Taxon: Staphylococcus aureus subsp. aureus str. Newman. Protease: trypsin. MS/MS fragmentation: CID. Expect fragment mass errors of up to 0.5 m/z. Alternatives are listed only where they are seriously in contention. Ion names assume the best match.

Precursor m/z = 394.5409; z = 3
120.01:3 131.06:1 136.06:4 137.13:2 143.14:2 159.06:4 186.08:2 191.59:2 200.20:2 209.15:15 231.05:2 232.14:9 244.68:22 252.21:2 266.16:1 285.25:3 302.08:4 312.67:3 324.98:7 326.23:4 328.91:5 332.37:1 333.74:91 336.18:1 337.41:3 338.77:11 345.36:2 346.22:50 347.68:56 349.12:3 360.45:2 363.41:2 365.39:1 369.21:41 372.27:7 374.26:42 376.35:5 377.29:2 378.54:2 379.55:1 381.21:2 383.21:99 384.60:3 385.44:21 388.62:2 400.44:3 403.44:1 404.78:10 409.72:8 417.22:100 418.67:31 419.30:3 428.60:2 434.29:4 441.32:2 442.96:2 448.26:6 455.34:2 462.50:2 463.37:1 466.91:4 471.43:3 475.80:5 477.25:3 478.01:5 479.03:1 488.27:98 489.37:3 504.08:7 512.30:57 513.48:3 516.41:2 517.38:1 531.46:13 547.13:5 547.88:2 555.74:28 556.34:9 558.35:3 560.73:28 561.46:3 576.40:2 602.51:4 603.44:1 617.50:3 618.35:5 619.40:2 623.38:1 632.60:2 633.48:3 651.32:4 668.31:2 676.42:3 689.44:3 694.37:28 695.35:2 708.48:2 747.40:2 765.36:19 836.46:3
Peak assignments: [(232.14, "y2 +GR"), (346.22, "y3 +N"), (417.22, "y4 +A"), (209.15, "y4++"), (488.27, "y5 +A"), (244.68, "y5++"), (651.32, "y6 +Y"), (448.26, "y8++ +FP"), (512.30, "y9++ +K"), (555.74, "y10++ +S"), (159.06, "b2 +AS"), (434.29, "b4 +KF"), (531.46, "b5 +P"), (694.37, "b6 +Y"), (347.68, "b6++"), (765.36, "b7 +A"), (383.21, "b7++"), (836.46, "b8 +A"), (418.67, "b8++"), (475.80, "b9++ +N"), (338.77, "b6-H2O++"), (120.01, "F immonium"), (136.06, "Y immonium"), (489.37, "y5 isotope"), (695.35, "b6 isotope")]
Rank 1: ASKFPYAANGR
Confidence: 99%
Modified residues: none; Formula: C53H80N16O15; Monoisotopic mass: 1180.5989 Da; Mass error: +1.7 ppm; Explained intensity: 61%; Backbone bonds with an ion: 9 of 10; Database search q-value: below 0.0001; Observed mass: 1180.601 Da